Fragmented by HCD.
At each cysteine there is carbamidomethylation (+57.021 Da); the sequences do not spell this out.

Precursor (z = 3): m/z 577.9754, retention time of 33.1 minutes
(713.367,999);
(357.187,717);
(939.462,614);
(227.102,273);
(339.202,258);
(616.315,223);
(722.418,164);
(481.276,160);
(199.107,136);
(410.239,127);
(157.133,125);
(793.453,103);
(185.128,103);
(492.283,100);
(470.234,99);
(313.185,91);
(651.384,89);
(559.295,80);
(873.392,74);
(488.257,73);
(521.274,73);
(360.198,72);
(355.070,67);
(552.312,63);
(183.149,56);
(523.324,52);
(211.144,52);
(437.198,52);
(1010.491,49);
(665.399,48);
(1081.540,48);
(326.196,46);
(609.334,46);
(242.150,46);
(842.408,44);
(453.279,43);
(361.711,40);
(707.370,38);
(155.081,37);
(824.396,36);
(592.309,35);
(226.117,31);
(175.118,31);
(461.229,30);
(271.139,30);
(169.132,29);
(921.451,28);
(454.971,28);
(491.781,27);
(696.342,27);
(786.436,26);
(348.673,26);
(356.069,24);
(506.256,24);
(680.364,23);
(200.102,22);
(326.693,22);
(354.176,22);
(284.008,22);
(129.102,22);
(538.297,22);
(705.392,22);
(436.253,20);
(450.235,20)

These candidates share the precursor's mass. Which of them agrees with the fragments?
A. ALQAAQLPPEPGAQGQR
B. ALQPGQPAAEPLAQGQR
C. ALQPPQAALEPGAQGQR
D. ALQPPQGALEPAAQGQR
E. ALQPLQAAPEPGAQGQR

Answer: E

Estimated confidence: firm
Peak annotations:
713.367,y7+
357.187,y7++
939.462,y9+
227.102,int(PE)
339.202,int(LQP)
616.315,y6+
722.418,b7+
481.276,int(PLQAA)
199.107,int(PE-CO)
410.239,b4+
157.133,a2+
793.453,b8+
185.128,b2+
470.234,y9++
313.185,b3+
651.384,b6+
559.295,y5+
488.257,y4+
360.198,y3+
183.149,int(PL-CO)
523.324,b5+
211.144,int(PL)
1010.491,y10+
1081.540,y11+
242.150,int(LQ)
842.408,y8+
155.081,int(PG)
824.396,y8-H2O+
226.117,int(QP)
175.118,y1+
461.229,y9-H2O++
271.139,int(QAA)
921.451,y9-H2O+
696.342,y7-NH3+
348.673,y7-NH3++
200.102,int(QA)
354.176,int(PGAQ)
705.392,b7-NH3+